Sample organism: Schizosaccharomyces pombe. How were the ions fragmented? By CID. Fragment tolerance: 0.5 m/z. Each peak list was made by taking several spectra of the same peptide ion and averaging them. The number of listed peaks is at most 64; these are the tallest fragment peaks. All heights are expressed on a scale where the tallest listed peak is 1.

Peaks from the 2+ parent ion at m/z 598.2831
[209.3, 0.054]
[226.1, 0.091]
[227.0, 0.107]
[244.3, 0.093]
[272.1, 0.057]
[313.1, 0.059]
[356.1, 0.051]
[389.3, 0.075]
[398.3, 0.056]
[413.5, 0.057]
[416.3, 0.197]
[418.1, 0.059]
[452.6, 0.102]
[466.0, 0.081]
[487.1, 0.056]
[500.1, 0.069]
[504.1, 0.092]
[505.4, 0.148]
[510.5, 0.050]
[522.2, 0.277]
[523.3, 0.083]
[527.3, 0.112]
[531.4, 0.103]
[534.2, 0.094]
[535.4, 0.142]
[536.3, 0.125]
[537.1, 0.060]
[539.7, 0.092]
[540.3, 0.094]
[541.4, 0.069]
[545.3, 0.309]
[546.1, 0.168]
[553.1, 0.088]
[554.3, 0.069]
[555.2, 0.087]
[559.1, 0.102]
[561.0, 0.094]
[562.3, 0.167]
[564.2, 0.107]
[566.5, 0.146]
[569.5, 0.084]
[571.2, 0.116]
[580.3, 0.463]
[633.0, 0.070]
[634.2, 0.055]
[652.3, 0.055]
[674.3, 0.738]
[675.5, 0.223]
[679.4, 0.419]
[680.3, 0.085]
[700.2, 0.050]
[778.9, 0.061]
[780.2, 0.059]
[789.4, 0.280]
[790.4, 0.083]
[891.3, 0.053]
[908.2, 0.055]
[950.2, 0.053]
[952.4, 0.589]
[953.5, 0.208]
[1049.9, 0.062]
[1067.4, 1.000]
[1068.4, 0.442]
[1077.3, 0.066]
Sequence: KDYDEEQLR
Confidence in the match: 0.99
Not ruled out: none close
Modified residues: none
Chemical formula: C50H78N14O20
Bonds covered: 7 of 8
Identified fragments: 226.1 b(2)-H2O; 227.0 b(2)-NH3; 389.3 b(3)-H2O; 398.3 y(3)-H2O; 416.3 y(3); 504.1 b(4)-H2O; 522.2 b(4); 523.3 b(4) iso1; 527.3 y(4)-H2O; 534.2 y(8)++; 545.3 y(4); 674.3 y(5); 780.2 b(6); 789.4 y(6); 790.4 y(6) iso1; 891.3 b(7)-NH3; 908.2 b(7); 952.4 y(7); 953.5 y(7) iso1; 1067.4 y(8); 1068.4 y(8) iso1